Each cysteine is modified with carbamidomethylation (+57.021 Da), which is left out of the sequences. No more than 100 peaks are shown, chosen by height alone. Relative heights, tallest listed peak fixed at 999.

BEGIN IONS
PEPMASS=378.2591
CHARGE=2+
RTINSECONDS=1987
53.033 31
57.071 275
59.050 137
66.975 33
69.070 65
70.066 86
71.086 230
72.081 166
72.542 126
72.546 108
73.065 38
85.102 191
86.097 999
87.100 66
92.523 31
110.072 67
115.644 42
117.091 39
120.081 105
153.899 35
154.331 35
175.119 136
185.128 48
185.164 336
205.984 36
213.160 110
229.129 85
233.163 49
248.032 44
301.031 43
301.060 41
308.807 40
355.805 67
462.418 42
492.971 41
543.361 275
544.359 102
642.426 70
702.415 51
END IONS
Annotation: y1 at 175.119 | y5 at 543.361 | y6 at 642.426 | b2 at 213.160 | y2-NH3 at 229.129 | a2 at 185.164 | int AL at 185.128 | imm. V at 72.081 | imm. L/I at 86.097 | imm. L/I 13C at 87.100 | y5 13C at 544.359
Matches:
1. IVALIAR, probability 0.75

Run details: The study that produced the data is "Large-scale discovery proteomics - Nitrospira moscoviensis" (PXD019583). Organism of origin: Nitrospira moscoviensis. The sample: run type: fraction series; strain: M-1; genome: NZ_CP011801.1; material: cells; medium: NOB mineral salts medium with nitrite; setting: membrane bioreactor, steady state; extract: soluble protein fraction, high pH reversed-phase fractionated; fraction: high pH fraction 7. Peptides were generated by digestion with trypsin. The measurements were made on Q Exactive.